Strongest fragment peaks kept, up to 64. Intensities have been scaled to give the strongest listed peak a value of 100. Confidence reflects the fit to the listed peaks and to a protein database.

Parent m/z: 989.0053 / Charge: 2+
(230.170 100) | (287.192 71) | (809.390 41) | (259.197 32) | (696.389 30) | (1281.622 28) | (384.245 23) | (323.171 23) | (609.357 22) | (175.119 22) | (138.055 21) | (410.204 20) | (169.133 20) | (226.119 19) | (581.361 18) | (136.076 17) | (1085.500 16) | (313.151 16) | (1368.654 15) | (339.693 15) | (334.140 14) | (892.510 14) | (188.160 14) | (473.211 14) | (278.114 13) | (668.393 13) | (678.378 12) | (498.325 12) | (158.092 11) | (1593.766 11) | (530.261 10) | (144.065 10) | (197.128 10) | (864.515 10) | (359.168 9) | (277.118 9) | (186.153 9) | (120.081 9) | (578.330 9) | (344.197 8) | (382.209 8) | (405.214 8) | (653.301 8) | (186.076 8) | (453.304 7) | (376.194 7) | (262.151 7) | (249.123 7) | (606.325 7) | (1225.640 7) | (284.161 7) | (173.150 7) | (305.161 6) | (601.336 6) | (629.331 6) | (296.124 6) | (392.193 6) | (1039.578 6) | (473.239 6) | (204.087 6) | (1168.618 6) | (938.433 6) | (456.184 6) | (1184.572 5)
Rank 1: [TMT6plex]-GPPQSPVFEGVYNNSR
How sure: 99%
Could also be: none found
Observed mass: 1975.996 Da
Assigned peaks:
| m/z | ion |
|---|---|
| 120.081 | F immonium |
| 136.076 | Y immonium |
| 158.092 | y1-NH3+ |
| 169.133 | int. PV-CO |
| 175.119 | y1+ |
| 197.128 | int. PV |
| 226.119 | int. PQ |
| 230.170 | tag ion |
| 249.123 | int. FE-CO |
| 259.197 | a1+ |
| 262.151 | y2+ |
| 277.118 | int. FE |
| 278.114 | int. YN |
| 284.161 | int. SPV |
| 287.192 | b1+ |
| 313.151 | int. PQS |
| 323.171 | int. PPQ |
| 334.140 | int. FEG |
| 344.197 | int. PVF |
| 359.168 | y3-NH3+ |
| 376.194 | y3+ |
| 384.245 | b2+ |
| 410.204 | int. PPQS |
| 453.304 | a3+ |
| 473.211 | y4-NH3+ |
| 473.239 | int. PVFE |
| 530.261 | int. PVFEG |
| 581.361 | a4+ |
| 606.325 | int. PPQSPV |
| 609.357 | b4+ |
| 629.331 | int. PVFEGV |
| 653.301 | y5+ |
| 668.393 | a5+ |
| 678.378 | b5-H2O+ |
| 696.389 | b5+ |
| 809.390 | y7+ |
| 864.515 | a7+ |
| 892.510 | b7+ |
| 938.433 | y8+ |
| 1039.578 | b8+ |
| 1085.500 | y9+ |
| 1168.618 | b9+ |
| 1184.572 | y10+ |
| 1225.640 | b10+ |
| 1281.622 | y11+ |
| 1368.654 | y12+ |
| 1593.766 | y14+ |

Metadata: Derived from Rattus norvegicus. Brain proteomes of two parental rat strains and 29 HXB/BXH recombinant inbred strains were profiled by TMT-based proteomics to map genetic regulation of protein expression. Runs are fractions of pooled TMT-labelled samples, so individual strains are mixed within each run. Recorded for this sample: material: whole brain. Digestion enzyme: trypsin. Fragmentation was carried out by HCD, with Orbitrap Fusion as the instrument.